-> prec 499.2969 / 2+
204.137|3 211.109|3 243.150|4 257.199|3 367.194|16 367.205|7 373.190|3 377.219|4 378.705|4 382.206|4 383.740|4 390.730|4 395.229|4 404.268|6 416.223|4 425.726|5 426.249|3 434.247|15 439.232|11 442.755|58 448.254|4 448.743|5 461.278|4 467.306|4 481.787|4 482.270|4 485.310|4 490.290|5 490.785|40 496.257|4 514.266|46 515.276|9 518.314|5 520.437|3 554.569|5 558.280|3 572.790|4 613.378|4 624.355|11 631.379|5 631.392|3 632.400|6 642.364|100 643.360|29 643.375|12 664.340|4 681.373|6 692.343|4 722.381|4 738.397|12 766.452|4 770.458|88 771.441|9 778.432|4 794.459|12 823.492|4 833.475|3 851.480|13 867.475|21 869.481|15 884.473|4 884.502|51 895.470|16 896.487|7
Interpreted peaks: [(204.137, "y2"), (211.109, "b2-NH3"), (257.199, "internal-KK"), (367.194, "y3"), (377.219, "y6-NH3²⁺"), (404.268, "internal-KKF"), (426.249, "b7²⁺"), (439.232, "internal-KFY"), (442.755, "y7²⁺"), (490.290, "prec-H2O²⁺"), (490.785, "prec-NH3²⁺"), (496.257, "y4-H2O"), (514.266, "y4"), (518.314, "internal-NKKF"), (613.378, "b5-H2O"), (631.392, "b5"), (642.364, "y5"), (770.458, "y6"), (794.459, "b6"), (833.475, "b7-H2O"), (851.480, "b7"), (867.475, "y7-NH3"), (884.502, "y7")]
Proposed peptide: LNKKFYGK
Estimated confidence: very strong
Modifications: none; Molecular formula: C48H76N12O11; Monoisotopic mass: 996.5757 Da; Intensity explained: 65%; Order not fixed by the main ion series: none

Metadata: The biological material was derived from Mus musculus. The sample: material: liver; extract: endogenous peptide extract. These are peptides measured without any protease digest. The data come from timsTOF HT.